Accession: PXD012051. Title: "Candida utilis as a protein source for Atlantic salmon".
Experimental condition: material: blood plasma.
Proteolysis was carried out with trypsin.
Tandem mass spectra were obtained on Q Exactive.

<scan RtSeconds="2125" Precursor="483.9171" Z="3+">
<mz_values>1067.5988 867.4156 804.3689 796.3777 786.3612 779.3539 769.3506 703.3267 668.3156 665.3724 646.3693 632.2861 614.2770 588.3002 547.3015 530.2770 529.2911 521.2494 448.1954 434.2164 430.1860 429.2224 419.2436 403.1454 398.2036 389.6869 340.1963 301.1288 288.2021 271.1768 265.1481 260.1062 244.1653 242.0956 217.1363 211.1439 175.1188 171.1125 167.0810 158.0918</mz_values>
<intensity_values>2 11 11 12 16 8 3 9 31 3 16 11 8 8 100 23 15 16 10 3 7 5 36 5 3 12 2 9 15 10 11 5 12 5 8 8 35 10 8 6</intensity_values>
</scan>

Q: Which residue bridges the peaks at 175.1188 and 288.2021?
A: With a residue mass of 113.0841, leucine or isoleucine (L/I) matches the gap of 113.0833.

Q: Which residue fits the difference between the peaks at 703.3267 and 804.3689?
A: Taking the difference yields 101.0422, in agreement with threonine (T), residue mass 101.0477.

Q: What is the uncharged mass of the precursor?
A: Using (m/z − 1.00728) × 3, the mass is 1448.729 Da.

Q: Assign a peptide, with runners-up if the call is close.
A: ATKTADDTVQMIR
Confidence: almost certain, 99%

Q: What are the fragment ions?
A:
ion	m/z
y1	175.12
y2	288.20
y3	419.24
y4	547.30
y5	646.37
b6	588.30
b7	703.33
b8	804.37
y1-NH3	158.09
y2-NH3	271.18
y4-H2O	529.29
y4-NH3	530.28
b8-H2O	786.36
internal QM	260.11
internal TADD	403.15

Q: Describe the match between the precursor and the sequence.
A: Since the calculated m/z is 483.9171, the error works out to +0.1 ppm.

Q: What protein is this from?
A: Apolipoprotein A-I (LOC106577499, A0A1S3N6U9), residues 43 to 55 (other genes whose proteins hold it: 1).

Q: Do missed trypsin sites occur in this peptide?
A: The peptide has 1, after K3.